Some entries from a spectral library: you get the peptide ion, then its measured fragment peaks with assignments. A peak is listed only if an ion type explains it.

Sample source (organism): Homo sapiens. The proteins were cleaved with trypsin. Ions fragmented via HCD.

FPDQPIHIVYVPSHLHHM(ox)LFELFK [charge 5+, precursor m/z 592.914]
(110.07 | 306) imm H
(120.08 | 1000) imm F
(129.10 | 114) y1-H2O
(130.09 | 97) y1-NH3
(136.08 | 145) imm Y
(147.11 | 129) y1
(217.13 | 86) a2
(294.18 | 108) y2
(341.15 | 111) PDQ internal
(418.21 | 116) b7(2+)
(474.75 | 72) b8(2+)
(524.29 | 95) b9(2+)
(540.79 | 114) y8(2+)
(551.29 | 201) y13(3+)
(563.50 | 172) y23(5+)
(563.70 | 336) y23(5+)+i
(563.90 | 184) y23(5+)+2i
(605.82 | 71) b10(2+)
(673.35 | 54) b17(3+)
(683.38 | 78) y5
(734.39 | 57) y11(2+)
(794.43 | 253) y13-CH4SO(2+)
(796.46 | 87) y6
(826.43 | 455) y13(2+)
(835.42 | 53) b7
(925.50 | 79) y7-H2O
(957.50 | 119) y15(2+)
(1007.03 | 90) y16(2+)
(1007.53 | 160) y16(2+)+i
(1063.57 | 59) y17(2+)
Confidence: 99%